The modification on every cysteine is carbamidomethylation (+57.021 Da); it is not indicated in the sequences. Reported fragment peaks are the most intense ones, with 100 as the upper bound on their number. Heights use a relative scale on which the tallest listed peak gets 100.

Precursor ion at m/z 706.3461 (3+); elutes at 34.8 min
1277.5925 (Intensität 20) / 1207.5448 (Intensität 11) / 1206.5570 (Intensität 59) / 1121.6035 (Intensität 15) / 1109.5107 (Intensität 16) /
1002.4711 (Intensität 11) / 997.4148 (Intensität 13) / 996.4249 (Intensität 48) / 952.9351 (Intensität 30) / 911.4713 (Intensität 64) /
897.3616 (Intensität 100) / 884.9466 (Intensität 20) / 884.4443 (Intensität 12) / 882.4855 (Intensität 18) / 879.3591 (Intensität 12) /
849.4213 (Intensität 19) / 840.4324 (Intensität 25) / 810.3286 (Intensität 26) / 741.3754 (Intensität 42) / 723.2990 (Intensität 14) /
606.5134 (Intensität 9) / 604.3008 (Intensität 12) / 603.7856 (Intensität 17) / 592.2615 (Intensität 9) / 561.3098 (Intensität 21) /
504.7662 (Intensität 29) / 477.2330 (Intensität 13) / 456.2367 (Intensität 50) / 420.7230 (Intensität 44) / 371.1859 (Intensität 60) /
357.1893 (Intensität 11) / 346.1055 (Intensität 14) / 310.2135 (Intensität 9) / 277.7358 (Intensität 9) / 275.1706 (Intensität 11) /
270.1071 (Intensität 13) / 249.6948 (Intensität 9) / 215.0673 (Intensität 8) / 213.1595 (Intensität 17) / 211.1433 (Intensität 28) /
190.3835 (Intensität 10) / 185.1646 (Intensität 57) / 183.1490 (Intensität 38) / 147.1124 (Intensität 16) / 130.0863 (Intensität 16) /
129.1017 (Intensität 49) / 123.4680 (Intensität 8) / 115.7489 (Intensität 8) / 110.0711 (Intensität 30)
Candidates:
1. KFAQEHVAPLVSSMDENSK	0.99
Elemental formula: C91H145N25O31S; Matched intensity: 80%; Cleavages seen: 12 of 18; Protein: Short/branched chain specific acyl-CoA dehydrogenase, mitochondrial (Acadsb, Q9DBL1); Location: 70-88; Taxon: Mus musculus; Measured neutral mass: 2116.016 Da; Order not fixed by the main ion series: K1-E5, E16-S18
Ions assigned: 147.1124 y1+; 477.2330 y4+; 592.2615 y5+; 723.2990 y6+; 810.3286 y7+; 897.3616 y8+; 996.4249 y9+; 1109.5107 y10+; 1206.5570 y11+; 603.7856 y11++; 1277.5925 y12+; 604.3008 b5+; 741.3754 b6+; 371.1859 b6++; 840.4324 b7+; 420.7230 b7++; 911.4713 b8+; 456.2367 b8++; 504.7662 b9++; 1121.6035 b10+; 561.3098 b10++; 129.1017 y1-H2O+; 130.0863 y1-NH3+; 879.3591 y8-H2O+; 183.1490 internal-PL-CO; 185.1646 internal-LV-CO; 211.1433 internal-PL; 213.1595 internal-LV; 310.2135 internal-PLV; 110.0711 imm(H)

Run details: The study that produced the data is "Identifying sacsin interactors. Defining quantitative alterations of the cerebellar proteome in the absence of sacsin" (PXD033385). The study covers Homo sapiens and Mus musculus. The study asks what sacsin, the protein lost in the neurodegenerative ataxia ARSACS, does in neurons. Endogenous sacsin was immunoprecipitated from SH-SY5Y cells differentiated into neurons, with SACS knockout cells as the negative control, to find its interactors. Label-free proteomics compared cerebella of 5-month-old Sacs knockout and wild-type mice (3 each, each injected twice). The sample: strain: C57BL/6; material: cerebellum; genotype: Sacs knockout; extract: whole tissue lysate (8 M urea); method: Orbitrap Exploris 480. The protease here was trypsin. Fragmentation | HCD.